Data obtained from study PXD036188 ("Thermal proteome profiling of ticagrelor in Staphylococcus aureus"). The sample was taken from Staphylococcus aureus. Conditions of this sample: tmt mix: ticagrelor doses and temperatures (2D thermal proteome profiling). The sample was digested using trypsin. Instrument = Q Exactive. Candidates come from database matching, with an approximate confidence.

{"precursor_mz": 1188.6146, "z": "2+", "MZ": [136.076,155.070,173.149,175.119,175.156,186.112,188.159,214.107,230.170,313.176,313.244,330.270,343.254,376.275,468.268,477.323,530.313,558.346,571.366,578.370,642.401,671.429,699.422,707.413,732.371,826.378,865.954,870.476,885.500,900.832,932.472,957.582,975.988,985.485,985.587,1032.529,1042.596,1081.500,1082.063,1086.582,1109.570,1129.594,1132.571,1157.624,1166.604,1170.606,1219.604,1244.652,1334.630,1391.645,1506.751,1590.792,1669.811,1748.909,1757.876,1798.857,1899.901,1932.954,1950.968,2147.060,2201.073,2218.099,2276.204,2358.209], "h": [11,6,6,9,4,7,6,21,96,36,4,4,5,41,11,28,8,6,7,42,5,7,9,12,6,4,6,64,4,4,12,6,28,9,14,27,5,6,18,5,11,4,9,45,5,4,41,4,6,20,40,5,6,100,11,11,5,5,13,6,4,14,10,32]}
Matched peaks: 136.076 (immonium Y); 230.170 (tag ion); 343.254 (b1+); 376.275 (y1+); 477.323 (y2+); 578.370 (y3+); 707.413 (y4+); 870.476 (y5+); 1042.596 (b7+); 1132.571 (y7+); 1157.624 (b8+); 1219.604 (y8+); 1244.652 (b9+); 1334.630 (y9+); 1391.645 (y10+); 1506.751 (b11+); 1669.811 (b12+); 1798.857 (b13+); 1899.901 (b14+)
Sequence: [TMT6plex]-IVISDK[Succinyl]GDSFDYETTK[TMT6plex] - 0.85 or something unlisted - 0.15
Modified residues: a TMT 6/10/11-plex tag on the N-terminus, succinylation on K6 and a TMT 6/10/11-plex tag on K16
Precursor error: -0.1 ppm
Explained intensity: 48%
Backbone bonds with an ion: 10 of 15
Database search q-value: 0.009
Measured neutral mass: 2375.215 Da